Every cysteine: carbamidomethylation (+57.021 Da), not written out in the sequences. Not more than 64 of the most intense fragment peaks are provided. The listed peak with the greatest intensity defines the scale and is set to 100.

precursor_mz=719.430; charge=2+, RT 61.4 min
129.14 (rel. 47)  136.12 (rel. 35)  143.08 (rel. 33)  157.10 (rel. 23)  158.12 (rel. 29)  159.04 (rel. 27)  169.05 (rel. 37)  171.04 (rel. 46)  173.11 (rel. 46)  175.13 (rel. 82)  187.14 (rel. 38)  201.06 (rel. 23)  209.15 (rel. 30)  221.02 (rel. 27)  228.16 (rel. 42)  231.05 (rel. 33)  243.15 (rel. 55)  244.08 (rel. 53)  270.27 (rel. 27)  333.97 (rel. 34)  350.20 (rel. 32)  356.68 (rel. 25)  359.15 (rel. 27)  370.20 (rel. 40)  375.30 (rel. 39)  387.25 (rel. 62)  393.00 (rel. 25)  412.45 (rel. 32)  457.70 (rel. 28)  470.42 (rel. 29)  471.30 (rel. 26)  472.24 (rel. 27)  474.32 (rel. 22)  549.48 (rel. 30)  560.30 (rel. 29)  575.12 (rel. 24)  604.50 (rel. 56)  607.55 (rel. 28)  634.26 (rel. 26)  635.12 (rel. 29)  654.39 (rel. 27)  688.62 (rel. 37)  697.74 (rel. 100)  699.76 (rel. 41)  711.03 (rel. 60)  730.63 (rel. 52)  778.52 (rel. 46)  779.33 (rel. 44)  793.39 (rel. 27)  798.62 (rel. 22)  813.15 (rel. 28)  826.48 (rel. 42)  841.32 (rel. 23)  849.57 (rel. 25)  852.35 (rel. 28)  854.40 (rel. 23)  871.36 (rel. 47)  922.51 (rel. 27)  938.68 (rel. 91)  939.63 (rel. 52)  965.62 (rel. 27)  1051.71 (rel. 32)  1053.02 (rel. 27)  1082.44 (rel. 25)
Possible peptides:
#1 TERLPAALIQGLR 99%
Mods: none | Chemical formula: C63H112N20O18 | Theoretical neutral mass: 1436.8463 Da | Matched intensity: 29% | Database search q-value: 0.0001 | Species: Mycolicibacterium smegmatis | Precursor neutral mass: 1436.845 Da
Ions assigned: y1-H2O 157.10 | y1-NH3 158.12 | y1 175.13 | b2 231.05 | y2-H2O 270.27 | y6²⁺ 350.20 | a3 359.15 | b3-NH3 or b7²⁺ 370.20 | b3 387.25 | a4 472.24 | y11²⁺ 604.50 | y6 699.76 | y9 938.68 | y9 isotope 939.63 | b9 965.62 | y10 1051.71

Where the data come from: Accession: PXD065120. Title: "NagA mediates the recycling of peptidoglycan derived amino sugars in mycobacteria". Sample origin: Mycolicibacterium smegmatis. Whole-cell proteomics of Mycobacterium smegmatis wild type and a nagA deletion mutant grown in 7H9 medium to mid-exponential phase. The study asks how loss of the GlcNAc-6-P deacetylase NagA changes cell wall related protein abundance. Recorded for this sample: material: whole cells; medium: Middlebrook 7H9; time: mid-exponential phase (OD600 0.8); genotype: wild type. The proteins were cleaved with trypsin. Instrument | Orbitrap Fusion. Fragment tolerance: 0.5 m/z.